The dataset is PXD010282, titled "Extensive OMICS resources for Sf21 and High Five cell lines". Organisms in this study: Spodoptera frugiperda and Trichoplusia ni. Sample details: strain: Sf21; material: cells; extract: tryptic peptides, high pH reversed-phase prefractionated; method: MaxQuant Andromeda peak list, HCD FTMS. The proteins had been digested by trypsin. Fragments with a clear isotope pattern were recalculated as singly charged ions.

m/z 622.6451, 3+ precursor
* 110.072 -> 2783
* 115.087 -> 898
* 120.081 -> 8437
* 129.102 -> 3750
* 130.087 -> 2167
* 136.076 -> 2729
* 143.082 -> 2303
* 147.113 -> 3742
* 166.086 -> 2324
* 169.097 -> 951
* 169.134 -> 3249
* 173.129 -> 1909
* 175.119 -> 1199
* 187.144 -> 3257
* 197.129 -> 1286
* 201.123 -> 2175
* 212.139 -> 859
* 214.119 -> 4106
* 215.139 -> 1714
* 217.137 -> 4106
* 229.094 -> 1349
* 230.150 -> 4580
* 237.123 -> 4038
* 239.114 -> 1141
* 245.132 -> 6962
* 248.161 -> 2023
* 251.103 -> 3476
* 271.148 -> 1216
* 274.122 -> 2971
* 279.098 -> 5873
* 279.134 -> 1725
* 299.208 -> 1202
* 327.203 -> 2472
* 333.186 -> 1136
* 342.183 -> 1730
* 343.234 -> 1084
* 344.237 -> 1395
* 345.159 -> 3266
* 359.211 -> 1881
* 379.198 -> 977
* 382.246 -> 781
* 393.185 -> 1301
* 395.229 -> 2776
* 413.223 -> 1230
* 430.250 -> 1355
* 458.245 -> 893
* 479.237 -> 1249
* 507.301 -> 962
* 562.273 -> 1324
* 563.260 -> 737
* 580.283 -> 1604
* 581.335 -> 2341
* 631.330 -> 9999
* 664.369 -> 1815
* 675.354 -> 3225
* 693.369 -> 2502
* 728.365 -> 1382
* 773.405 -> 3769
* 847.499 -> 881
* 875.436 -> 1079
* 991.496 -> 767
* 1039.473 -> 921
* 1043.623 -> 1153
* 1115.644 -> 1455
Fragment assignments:
- y1, 147.113
- y2, 248.161
- y3, 395.229
- y5, 581.335
- y6, 728.365
- y7, 875.436
- b2, 229.094
- b4, 479.237
- b5, 580.283
- b6, 693.369
- b9, 991.496
- y1-H2O, 129.102
- y1-NH3, 130.087
- y2-H2O, 230.150
- y6-CH4SO, 664.369
- b5-H2O, 562.273
- b5-NH3, 563.260
- b6-H2O, 675.354
- Imm-H, 110.072
- Imm-F, 120.081
Best hit: NNLHTLPSNFM(ox)SVFTK - 99%
Modifications: oxidation on M11; Calculated monoisotopic mass: 1864.9142 Da; Matched intensity: 33%; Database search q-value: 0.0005